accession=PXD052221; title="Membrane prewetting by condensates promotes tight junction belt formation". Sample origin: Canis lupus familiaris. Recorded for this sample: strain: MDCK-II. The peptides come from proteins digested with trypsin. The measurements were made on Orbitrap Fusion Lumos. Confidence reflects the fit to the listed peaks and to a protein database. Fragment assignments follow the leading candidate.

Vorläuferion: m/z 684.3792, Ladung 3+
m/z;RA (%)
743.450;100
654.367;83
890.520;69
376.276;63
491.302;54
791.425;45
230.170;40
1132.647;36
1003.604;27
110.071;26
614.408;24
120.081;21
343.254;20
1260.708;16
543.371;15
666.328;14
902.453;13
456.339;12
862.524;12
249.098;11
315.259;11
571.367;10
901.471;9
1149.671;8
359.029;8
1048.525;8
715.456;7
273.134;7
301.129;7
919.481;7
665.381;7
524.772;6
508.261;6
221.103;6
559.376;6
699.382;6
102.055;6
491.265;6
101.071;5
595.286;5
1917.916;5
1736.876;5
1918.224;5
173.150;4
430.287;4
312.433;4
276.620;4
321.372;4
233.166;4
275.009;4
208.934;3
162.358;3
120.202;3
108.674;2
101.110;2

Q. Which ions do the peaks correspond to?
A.
y1: 376.276
y2: 491.302
y3: 654.367
y4: 791.425
y5: 919.481
y6: 1048.525
y6^2: 524.772
b1: 343.254
b2: 456.339
b3: 543.371
b4: 614.408
b5: 743.450
b6: 890.520
b7: 1003.604
b8: 1132.647
b9: 1260.708
b10^2: 699.382
y5-H2O: 901.471
y5-NH3: 902.453
a1: 315.259
a5: 715.456
a6: 862.524
int HY-CO: 273.134
int HY: 301.129
immonium Q: 101.071
immonium E: 102.055
immonium H: 110.071
immonium F: 120.081
intact tag: 230.170

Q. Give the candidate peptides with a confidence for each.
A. [TMT6plex]-LLSAEFLEQHYDK[TMT6plex] (very strong)

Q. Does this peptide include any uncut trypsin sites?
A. There are none.